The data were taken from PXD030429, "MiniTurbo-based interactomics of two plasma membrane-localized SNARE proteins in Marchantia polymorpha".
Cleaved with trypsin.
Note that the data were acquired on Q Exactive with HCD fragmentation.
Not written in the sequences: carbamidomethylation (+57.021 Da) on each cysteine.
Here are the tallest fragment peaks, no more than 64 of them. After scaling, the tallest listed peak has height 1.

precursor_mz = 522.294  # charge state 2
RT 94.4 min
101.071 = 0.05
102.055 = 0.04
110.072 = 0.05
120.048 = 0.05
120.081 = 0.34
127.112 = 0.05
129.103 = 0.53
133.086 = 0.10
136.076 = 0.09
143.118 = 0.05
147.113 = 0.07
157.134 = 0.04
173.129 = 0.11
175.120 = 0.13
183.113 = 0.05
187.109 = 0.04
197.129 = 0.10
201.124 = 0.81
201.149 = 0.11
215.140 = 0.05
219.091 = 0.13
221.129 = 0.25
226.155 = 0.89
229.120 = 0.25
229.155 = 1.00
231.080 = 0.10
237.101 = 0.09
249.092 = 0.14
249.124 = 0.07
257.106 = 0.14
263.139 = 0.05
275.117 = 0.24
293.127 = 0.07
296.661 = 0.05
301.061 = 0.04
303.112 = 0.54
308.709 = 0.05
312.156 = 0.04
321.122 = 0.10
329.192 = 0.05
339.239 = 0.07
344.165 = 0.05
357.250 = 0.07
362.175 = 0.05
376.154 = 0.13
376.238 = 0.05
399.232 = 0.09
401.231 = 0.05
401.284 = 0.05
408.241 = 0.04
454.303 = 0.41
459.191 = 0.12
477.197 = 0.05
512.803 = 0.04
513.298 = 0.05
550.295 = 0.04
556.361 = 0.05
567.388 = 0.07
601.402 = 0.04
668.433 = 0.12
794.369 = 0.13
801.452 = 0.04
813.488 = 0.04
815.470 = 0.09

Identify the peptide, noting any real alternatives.
#1 DLM[Oxidation]TLPKPL (0.99)

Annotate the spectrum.
229.16 [y_2], 201.12 [a_2], 454.30 [y_4], 229.12 [b_2], 376.15 [b_3], 459.19 [b_4-H2O], 668.43 [y_6], 399.23 [y_7-H2O++], 815.47 [y_7], 567.39 [y_5], 357.25 [y_3], 339.24 [y_3-H2O], 376.24 [y_7-CH4SO++], 477.20 [b_4], 362.18 [int. LM[Oxidation]T], 344.17 [int. LM[Oxidation]T-H2O], 312.16 [b_3-CH4SO], 408.24 [y_7++]

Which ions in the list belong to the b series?
b2, b3 and b4.

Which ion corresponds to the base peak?
Ion y_2 is the peak at m/z 229.155: the last 2 residues (PL), charge 1+.

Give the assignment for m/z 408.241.
At m/z 408.241: y_7++, corresponding to the last 7 residues (MTLPKPL), charge 2+.

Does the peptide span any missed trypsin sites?
No missed cleavages.